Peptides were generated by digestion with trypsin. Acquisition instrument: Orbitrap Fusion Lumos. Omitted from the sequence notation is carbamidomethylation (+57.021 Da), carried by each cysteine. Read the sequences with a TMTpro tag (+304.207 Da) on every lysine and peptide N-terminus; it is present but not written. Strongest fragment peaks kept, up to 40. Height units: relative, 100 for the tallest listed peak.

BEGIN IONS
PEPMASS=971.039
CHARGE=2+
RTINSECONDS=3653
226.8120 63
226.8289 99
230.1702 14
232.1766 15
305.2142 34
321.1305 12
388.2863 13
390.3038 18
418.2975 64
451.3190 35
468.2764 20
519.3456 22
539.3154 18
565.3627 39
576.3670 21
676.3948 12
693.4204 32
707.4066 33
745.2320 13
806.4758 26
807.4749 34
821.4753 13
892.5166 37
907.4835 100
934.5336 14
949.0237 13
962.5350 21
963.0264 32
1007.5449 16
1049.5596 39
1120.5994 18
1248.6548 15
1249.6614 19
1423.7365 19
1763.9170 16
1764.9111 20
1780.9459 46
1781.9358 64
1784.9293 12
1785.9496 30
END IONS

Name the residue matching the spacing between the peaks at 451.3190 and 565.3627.
A difference of 114.0437 is observed; it matches asparagine (N), residue mass 114.0429.

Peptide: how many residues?
Residue count: 12.

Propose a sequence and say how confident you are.
LTGMVQDAQQNK (confidence 0.99)

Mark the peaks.
305.2142 → intact tag
390.3038 → a1
418.2975 → b1
451.3190 → y1
519.3456 → b2
565.3627 → y2
576.3670 → b3
676.3948 → y3-NH3
693.4204 → y3
707.4066 → b4
806.4758 → b5
821.4753 → y4
892.5166 → y5
934.5336 → b6
1007.5449 → y6
1049.5596 → b7
1120.5994 → b8
1248.6548 → b9
1249.6614 → b9 13C

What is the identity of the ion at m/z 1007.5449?
Assignment for m/z 1007.5449: y6, i.e. the last 6 residues (DAQQNK), charge 1+.

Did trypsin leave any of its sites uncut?
It has none.